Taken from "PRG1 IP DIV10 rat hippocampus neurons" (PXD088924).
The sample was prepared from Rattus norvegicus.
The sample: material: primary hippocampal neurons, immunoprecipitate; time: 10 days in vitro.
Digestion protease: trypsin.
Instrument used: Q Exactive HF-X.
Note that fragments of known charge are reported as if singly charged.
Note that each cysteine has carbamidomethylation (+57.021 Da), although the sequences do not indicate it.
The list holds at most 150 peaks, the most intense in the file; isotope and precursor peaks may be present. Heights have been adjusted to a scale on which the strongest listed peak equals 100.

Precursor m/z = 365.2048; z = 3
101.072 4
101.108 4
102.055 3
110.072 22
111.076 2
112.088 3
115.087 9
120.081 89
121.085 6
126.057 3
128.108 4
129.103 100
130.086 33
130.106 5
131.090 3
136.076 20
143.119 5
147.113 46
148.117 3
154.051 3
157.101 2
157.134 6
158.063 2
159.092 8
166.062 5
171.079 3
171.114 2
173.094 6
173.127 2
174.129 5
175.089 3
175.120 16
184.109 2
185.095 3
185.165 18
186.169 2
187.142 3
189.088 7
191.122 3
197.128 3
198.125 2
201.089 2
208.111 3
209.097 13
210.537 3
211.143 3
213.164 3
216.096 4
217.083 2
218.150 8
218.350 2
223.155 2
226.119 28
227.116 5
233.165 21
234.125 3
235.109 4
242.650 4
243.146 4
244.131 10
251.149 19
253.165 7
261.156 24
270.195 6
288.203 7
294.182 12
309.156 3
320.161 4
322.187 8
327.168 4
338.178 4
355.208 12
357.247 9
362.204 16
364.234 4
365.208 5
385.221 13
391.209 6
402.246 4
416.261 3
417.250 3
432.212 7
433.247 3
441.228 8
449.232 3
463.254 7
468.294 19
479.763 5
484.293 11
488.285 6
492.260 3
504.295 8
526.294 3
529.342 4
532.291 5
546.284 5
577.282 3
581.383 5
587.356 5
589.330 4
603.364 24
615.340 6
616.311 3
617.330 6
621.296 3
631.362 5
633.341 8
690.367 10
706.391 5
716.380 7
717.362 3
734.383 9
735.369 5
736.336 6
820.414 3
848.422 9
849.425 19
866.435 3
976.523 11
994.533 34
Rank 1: VIRDFTTNK
ID confidence: near certain
PTMs: none
Chemical formula: C48H80N14O15
Matched intensity: 47%
Cleavages seen: 7 of 8
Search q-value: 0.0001
Protein match: ELAV-like protein (Elavl3, A0A8I6ATM0)
Position in protein: 470-478
Ion assignments: 147.113: y1; 261.156: y2; 362.204: y3; 463.254: y4; 441.228: y7^2; 994.533: y8; 213.164: b2; 484.293: b4; 242.650: b4^2; 631.362: b5; 129.103: y1-18; 130.086: y1-17; 243.146: y2-18; 244.131: y2-17; 173.094: y3-17^2; 976.523: y8-18; 185.165: a2; 603.364: a5; 365.208: prec^3; 385.221: internal-IRD; 532.291: internal-IRDF; 101.108: imm. K; 112.088: imm. R-17; 120.081: imm. F; 121.085: imm. F isotope; 130.106: y1-18 isotope; 131.090: y1-17 isotope; 148.117: y1 isotope; 186.169: a2 isotope